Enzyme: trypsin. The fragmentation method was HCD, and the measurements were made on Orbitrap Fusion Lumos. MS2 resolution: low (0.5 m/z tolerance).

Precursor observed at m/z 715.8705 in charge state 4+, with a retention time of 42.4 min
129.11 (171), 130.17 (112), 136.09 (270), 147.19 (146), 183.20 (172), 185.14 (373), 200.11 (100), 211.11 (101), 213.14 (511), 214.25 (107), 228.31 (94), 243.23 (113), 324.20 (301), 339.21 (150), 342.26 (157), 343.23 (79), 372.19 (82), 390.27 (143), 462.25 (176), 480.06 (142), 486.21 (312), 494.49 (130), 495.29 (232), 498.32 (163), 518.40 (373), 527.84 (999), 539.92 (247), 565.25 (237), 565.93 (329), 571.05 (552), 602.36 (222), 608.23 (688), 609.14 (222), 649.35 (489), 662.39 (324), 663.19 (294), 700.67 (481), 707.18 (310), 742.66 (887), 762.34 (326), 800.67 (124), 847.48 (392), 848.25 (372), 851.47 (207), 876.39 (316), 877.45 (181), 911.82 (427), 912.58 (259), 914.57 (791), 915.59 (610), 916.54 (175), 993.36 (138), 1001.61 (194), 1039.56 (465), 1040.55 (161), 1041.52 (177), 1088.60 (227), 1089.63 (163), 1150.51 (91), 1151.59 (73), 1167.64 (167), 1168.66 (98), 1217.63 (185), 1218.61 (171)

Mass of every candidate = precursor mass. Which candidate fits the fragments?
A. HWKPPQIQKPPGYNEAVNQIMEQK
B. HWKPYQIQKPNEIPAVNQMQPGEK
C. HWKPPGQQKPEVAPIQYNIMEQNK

HWKPPGQQKPEVAPIQYNIMEQNK, listed as C.

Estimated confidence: confident
Ions assigned: {"147.19": "y1", "518.40": "y4", "649.35": "y5", "762.34": "y6", "876.39": "y7", "1039.56": "y8", "1167.64": "y9", "324.20": "b2", "707.18": "b12^2+", "742.66": "b13^2+", "527.84": "b14^3+", "847.48": "b15^2+", "911.82": "b16^2+", "608.23": "b16^3+", "993.36": "b17^2+", "700.67": "b18^3+", "129.11": "y1-H2O", "243.23": "y2-H2O", "372.19": "y3-NH3", "1150.51": "y9-NH3", "136.09": "imm Y", "877.45": "y7 isotope", "1040.55": "y8 isotope", "1151.59": "y9-NH3 isotope", "1168.66": "y9 isotope"}